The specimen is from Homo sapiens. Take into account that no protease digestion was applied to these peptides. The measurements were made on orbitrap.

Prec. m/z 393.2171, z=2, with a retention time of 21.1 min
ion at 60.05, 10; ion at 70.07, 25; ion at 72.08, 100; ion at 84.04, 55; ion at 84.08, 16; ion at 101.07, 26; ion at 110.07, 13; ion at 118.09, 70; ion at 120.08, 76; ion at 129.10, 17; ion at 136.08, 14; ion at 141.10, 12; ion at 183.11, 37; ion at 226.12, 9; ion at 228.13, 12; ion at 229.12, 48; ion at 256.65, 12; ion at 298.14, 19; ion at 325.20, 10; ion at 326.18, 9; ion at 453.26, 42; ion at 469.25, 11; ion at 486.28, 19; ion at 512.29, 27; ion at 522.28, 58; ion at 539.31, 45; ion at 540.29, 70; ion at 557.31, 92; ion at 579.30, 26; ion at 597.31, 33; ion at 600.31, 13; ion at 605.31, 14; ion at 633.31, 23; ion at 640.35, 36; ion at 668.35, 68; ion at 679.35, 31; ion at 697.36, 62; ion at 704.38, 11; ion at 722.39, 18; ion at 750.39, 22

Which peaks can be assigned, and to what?
118.09 y1+ +V | 325.20 b3+ +APR | 453.26 b5+ +AG | 540.29 b6+ +S | 668.35 b7+ +Q | 228.13 y2-H2O+ | 229.12 y2-NH3+ | 600.31 y6-NH3+ | 697.36 y7-NH3+ | 522.28 b6-H2O+ | 141.10 a2+ | 512.29 a6+ | 640.35 a7+ | 469.25 PRAGS internal | 597.31 PRAGSQ internal | 60.05 immonium S | 70.07 immonium P | 72.08 immonium V | 84.04 immonium Q-NH3 | 101.07 immonium Q

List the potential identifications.
APRAGSQV (0.99)